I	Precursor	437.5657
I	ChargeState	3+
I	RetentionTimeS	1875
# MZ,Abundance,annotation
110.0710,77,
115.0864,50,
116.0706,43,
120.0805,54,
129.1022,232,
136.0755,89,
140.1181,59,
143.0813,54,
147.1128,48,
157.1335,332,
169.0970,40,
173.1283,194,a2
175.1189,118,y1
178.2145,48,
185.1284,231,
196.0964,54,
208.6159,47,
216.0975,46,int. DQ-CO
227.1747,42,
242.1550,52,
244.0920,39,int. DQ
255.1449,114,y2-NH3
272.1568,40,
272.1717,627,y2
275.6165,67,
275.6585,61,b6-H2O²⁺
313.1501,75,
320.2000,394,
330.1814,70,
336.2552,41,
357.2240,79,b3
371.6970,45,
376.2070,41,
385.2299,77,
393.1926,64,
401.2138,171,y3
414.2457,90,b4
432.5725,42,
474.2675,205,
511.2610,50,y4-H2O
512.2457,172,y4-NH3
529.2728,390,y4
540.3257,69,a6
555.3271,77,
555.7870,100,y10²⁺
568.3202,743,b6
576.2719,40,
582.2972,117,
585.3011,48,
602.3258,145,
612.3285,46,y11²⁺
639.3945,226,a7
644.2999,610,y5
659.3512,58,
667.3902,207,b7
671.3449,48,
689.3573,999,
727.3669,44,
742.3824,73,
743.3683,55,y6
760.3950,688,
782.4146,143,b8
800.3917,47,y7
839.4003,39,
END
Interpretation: SIRGPGVDQEPR (almost certain, 99%)
PTMs: none
Elemental formula: C54H91N19O19
Bond coverage: 11 of 11
From protein: Desmocollin-2 (DSC2, Q02487)
Residues: 172-183
Measured neutral mass: 1309.675 Da
Stretches of unproven order: none

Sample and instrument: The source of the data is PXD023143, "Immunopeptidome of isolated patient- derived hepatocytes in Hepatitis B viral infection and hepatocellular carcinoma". Species of origin: Homo sapiens. Recorded for this sample: extract: HLA-I bound peptides (immunoprecipitation). The peptides were measured without protease digestion. Acquisition: HCD on Orbitrap Fusion Lumos.